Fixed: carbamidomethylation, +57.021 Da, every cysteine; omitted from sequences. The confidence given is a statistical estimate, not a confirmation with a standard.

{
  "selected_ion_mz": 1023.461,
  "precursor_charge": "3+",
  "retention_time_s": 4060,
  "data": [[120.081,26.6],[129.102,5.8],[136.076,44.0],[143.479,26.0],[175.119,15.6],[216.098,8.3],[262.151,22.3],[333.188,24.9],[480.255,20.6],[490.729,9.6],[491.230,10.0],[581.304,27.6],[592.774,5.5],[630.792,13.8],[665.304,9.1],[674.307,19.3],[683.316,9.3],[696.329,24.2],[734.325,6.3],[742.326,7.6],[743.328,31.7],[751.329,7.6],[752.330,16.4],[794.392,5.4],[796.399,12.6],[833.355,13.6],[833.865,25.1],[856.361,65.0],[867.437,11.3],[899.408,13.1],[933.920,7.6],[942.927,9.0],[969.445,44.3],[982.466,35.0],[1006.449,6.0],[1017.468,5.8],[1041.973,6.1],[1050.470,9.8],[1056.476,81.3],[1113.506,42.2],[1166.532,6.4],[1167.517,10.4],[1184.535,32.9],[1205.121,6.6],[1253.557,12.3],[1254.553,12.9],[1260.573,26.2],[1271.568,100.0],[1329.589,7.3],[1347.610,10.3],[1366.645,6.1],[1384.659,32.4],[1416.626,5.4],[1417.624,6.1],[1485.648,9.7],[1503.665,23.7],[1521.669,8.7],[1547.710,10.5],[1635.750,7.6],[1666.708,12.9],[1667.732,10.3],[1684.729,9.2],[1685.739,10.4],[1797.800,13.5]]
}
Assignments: -
Top candidate: none found
Measured neutral mass: 3067.361 Da

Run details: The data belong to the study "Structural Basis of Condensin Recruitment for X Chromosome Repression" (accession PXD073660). This sample is of Caenorhabditis elegans origin. The sample: treatment: BS3 cross-linking; dose: 0.5 mM BS3; extract: in-gel trypsin digest of cross-linked bands. Peptides were produced with trypsin as the protease. Instrument of acquisition: Orbitrap Ascend.